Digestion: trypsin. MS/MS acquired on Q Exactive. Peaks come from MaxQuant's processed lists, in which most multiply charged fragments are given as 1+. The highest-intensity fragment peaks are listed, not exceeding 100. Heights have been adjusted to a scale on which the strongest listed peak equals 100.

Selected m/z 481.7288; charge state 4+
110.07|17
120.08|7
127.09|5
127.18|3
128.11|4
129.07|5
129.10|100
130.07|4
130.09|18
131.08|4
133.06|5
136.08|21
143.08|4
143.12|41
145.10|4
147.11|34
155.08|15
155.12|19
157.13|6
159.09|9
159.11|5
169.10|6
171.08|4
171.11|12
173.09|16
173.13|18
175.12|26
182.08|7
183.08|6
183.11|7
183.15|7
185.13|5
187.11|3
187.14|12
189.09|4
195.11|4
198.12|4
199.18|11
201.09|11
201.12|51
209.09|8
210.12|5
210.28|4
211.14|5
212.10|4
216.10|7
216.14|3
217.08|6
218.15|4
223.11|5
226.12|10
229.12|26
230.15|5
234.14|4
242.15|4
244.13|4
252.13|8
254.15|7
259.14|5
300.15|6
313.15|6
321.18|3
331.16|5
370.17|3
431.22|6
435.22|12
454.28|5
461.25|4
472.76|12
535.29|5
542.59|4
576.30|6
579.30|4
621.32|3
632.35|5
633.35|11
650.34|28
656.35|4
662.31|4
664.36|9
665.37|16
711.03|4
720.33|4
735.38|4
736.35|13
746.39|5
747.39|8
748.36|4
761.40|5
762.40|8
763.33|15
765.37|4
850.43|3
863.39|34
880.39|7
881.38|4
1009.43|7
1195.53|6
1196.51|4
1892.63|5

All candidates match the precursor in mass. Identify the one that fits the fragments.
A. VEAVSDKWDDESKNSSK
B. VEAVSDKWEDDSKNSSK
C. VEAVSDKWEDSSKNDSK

B, which is VEAVSDKWEDDSKNSSK. Matches among the b and y ions: 11 for A, 13 for B and 10 for C.

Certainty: 99%
Explained peaks:
ion	m/z
y1-H2O	129.10
y1-NH3	130.09
y1	147.11
immonium W	159.09
a2	201.12
y2-H2O	216.14
b2	229.12
y2	234.14
b3	300.15
internal SDK-H2O	313.15
y3	321.18
internal SDK	331.16
y4	435.22
y6-H2O	632.35
y6	650.34
y11²⁺	662.31
b13-H2O²⁺	736.35
y7-NH3	748.36
y13²⁺	763.33
y7	765.37
y8	880.39
y9	1009.43
y10	1195.53